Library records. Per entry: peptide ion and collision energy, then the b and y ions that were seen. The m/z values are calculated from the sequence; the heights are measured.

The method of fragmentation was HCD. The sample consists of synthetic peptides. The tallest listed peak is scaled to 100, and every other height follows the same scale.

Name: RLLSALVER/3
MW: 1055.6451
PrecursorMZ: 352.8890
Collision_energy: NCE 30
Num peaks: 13
175.119 52 y1
258.661 2 y4++
270.192 18 b2
271.176 2 b5++
304.162 41 y2
383.277 14 b3
403.230 100 y3
470.309 28 b4
516.314 36 y4
541.346 58 b5
587.351 11 y5
654.430 11 b6
674.383 4 y6

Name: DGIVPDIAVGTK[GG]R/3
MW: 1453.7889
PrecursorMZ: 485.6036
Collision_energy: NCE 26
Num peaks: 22
173.056 3 b2
175.119 4 y1
286.140 28 b3
288.167 4 y4++
337.701 14 y5++
373.219 3 y6++
385.208 18 b4
417.257 3 y2
429.761 2 y7++
518.305 12 y3
535.801 100 y9++
575.326 78 y4
585.336 45 y10++
597.288 11 b6
670.388 4 y12++
674.394 40 y5
710.372 18 b7
745.432 24 y6
781.409 24 b8
858.516 5 y7
973.543 4 y8
1070.595 3 y9

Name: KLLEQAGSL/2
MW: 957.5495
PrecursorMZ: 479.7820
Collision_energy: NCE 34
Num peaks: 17
132.102 100 y1
219.134 72 y2
242.186 9 b2
276.155 9 y3
306.689 15 b5++
342.208 8 b6++
347.193 6 y4
355.270 23 b3
370.719 2 b7++
414.235 4 b8++
475.251 4 y5
484.313 15 b4
604.294 1 y6
612.372 27 b5
683.409 16 b6
740.430 30 b7
827.462 30 b8

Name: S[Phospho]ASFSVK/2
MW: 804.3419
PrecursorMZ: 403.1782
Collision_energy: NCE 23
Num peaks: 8
147.113 100 y1
239.043 14 b2
246.181 8 y2
326.075 6 b3
333.213 35 y3
480.282 39 y4
567.314 92 y5
638.351 12 y6

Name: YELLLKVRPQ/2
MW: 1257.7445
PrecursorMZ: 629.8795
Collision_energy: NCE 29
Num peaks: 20
147.076 42 y1
244.129 48 y2
293.113 95 b2
370.742 8 y6++
400.230 24 y3
406.197 86 b3
427.285 18 y7++
430.268 26 b7++
483.827 82 y8++
499.299 58 y4
508.319 7 b8++
519.281 31 b4
548.348 14 y9++
627.394 100 y5
632.365 8 b5
740.478 91 y6
853.562 47 y7
859.529 6 b7
966.646 32 y8
1015.630 13 b8

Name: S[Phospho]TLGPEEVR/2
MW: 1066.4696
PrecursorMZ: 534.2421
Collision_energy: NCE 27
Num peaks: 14
175.119 2 y1
269.053 5 b2
274.187 8 y2
315.166 7 y5++
343.677 4 y6++
382.137 6 b3
400.219 8 y7++
403.230 2 y3
439.159 2 b4
532.273 1 y4
629.325 29 y5
686.347 100 y6
799.431 11 y7
900.479 1 y8

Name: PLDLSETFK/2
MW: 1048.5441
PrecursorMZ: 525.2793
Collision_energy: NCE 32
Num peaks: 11
147.113 72 y1
211.144 34 b2
294.181 20 y2
326.171 35 b3
395.229 24 y3
611.304 22 y5
655.330 5 b6
724.388 39 y6
756.377 6 b7
839.415 100 y7
952.499 61 y8

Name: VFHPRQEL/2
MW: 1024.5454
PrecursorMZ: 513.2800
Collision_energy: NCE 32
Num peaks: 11
132.102 2 y1
247.144 3 b2
321.682 2 y5++
384.203 23 b3
390.212 38 y6++
447.733 2 b7++
463.746 5 y7++
545.304 4 y4
642.357 100 y5
779.416 32 y6
926.484 5 y7

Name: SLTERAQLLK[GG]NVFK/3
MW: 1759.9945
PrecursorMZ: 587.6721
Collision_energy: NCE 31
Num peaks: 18
147.113 4 y1
201.123 12 b2
294.181 6 y2
393.250 1 y3
393.709 1 b7++
431.761 2 y6++
507.293 4 y4
587.315 3 b5
665.901 3 y10++
730.423 10 y11++
749.430 10 y5
780.946 100 y12++
786.410 5 b7
837.489 3 y13++
862.515 5 y6
899.495 4 b8
975.599 2 y7
1012.579 2 b9

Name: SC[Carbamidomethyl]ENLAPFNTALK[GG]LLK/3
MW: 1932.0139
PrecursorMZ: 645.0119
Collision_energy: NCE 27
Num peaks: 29
147.113 12 y1
248.070 39 b2
260.197 9 y2
364.755 2 y5++
373.281 9 y3
377.113 12 b3
400.274 1 y6++
450.797 5 y7++
491.155 14 b4
507.819 5 y8++
604.240 33 b5
615.419 18 y4
629.880 100 y10++
665.398 56 y11++
675.277 39 b6
721.940 7 y12++
728.503 33 y5
772.329 4 b7
778.962 7 y13++
799.540 34 y6
837.419 2 b14++
843.483 18 y14++
900.588 24 y7
919.398 4 b8
1014.631 26 y8
1033.441 2 b9
1161.699 10 y9
1258.752 43 y10
1329.789 3 y11